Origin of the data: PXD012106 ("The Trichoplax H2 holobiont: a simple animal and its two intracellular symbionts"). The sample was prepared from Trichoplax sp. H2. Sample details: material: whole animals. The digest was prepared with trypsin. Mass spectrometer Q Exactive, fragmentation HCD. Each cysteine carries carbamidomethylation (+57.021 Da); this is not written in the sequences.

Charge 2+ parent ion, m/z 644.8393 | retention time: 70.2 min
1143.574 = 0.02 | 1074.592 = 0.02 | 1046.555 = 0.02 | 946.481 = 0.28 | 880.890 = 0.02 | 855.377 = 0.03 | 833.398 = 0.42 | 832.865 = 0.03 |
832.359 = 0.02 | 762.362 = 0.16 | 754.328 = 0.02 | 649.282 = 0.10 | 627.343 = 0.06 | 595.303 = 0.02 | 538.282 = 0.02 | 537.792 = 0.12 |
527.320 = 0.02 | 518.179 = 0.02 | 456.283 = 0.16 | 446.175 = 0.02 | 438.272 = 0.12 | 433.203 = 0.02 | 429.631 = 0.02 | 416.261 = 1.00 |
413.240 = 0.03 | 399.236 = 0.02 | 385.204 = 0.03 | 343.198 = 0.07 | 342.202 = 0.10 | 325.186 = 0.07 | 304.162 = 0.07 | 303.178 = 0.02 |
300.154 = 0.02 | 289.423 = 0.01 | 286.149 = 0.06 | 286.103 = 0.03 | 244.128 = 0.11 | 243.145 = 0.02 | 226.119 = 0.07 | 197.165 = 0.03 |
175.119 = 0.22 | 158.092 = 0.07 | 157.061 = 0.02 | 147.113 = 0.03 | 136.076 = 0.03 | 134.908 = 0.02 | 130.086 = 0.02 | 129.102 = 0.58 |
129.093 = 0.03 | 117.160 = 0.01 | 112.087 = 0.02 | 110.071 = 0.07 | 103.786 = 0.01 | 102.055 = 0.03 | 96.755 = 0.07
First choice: VDKLALSEEER
Est. probability: 0.99
Chemical formula: C54H93N15O21 | Calculated mass: 1287.6670 Da | Error: -2.3 ppm | Intensity explained: 45% | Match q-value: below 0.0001 | Protein: Clathrin heavy chain (TRIADDRAFT_51044, B3SAN9) | Location: 1612-1622 | Measured neutral mass: 1287.664 Da
Ion assignments:
mz,ion
102.055,immonium E
112.087,immonium R-17
158.092,y1-17
175.119,y1
244.128,internal DK
286.149,y2-18
304.162,y2
325.186,b3-18
343.198,b3
433.203,y3
438.272,b4-18
456.283,b4
527.320,b5
537.792,y9^2
595.303,y10^2
649.282,y5
762.362,y6
833.398,y7
946.481,y8
1074.592,y9